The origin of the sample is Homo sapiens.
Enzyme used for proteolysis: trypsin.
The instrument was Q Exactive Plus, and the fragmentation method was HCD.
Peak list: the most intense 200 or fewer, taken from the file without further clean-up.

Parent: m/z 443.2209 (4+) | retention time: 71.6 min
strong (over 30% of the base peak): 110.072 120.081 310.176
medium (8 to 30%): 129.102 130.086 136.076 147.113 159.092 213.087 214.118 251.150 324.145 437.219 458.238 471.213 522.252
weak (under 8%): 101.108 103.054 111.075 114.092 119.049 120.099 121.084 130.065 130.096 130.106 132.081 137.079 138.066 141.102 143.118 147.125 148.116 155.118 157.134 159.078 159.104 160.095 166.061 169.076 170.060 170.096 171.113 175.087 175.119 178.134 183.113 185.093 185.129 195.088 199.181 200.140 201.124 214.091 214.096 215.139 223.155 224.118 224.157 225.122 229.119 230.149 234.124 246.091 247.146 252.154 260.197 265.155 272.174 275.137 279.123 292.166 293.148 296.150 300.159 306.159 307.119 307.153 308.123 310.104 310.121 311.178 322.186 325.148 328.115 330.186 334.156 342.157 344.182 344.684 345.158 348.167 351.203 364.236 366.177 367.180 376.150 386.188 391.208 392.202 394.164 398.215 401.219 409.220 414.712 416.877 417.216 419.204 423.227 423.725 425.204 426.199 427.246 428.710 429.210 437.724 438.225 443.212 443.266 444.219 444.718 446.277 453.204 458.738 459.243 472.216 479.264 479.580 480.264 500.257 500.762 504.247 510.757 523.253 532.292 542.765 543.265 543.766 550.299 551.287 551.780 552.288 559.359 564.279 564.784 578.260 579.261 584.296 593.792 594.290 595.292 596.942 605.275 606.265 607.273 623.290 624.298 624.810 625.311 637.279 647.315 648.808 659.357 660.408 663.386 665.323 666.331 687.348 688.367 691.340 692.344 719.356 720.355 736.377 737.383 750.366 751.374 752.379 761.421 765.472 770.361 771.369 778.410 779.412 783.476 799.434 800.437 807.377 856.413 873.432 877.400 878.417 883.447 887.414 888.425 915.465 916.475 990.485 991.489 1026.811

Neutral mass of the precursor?
Applying (m/z − 1.00728) × 4 yields 1768.854 Da.

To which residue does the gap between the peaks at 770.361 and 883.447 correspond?
Gap: 113.086 | Match: leucine or isoleucine (L/I) | Residue mass: 113.084

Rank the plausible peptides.
FWHIADLHLDPDYK 0.99

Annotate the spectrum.
147.113 -> y1; 310.176 -> y2; 425.204 -> y3; 522.252 -> y4; 637.279 -> y5; 750.366 -> y6; 887.414 -> y7; 500.762 -> y8++; 593.792 -> y10++; 479.580 -> y12+++; 334.156 -> b2; 471.213 -> b3; 584.296 -> b4; 770.361 -> b6; 883.447 -> b7; 510.757 -> b8++; 624.810 -> b10++; 416.877 -> b10+++; 129.102 -> y1-H2O; 130.086 -> y1-NH3; 292.166 -> y2-H2O; 293.148 -> y2-NH3; 504.247 -> y4-H2O; 453.204 -> b3-H2O; 306.159 -> a2; 157.134 -> internal IA-CO; 185.093 -> internal DP-CO; 185.129 -> internal IA; 201.124 -> internal DL-CO; 213.087 -> internal DP; 223.155 -> internal HI-CO; 229.119 -> internal DL; 251.150 -> internal HI; 296.150 -> internal WH-CO; 322.186 -> internal HIA; 324.145 -> internal WH; 328.115 -> internal DPD; 364.236 -> internal LHL; 366.177 -> internal DLH; 376.150 -> internal PDY; 479.264 -> internal DLHL; 101.108 -> imm. K; 110.072 -> imm. H; 120.081 -> imm. F; 136.076 -> imm. Y; 159.092 -> imm. W; 111.075 -> imm. H isotope; 121.084 -> imm. F isotope; 137.079 -> imm. Y isotope; 148.116 -> y1 isotope; 160.095 -> imm. W isotope; 214.091 -> internal DP isotope; 224.157 -> internal HI-CO isotope; 252.154 -> internal HI isotope; 311.178 -> y2 isotope; 325.148 -> internal WH isotope; 367.180 -> internal DLH isotope; 472.216 -> b3 isotope; 480.264 -> internal DLHL isotope; 523.253 -> y4 isotope; 625.311 -> b10++ isotope; 751.374 -> y6 isotope; 752.379 -> y6 2nd isotope; 771.369 -> b6 isotope; 888.425 -> y7 isotope

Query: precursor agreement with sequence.
The calculated m/z is 443.2216, so the error is -1.6 ppm.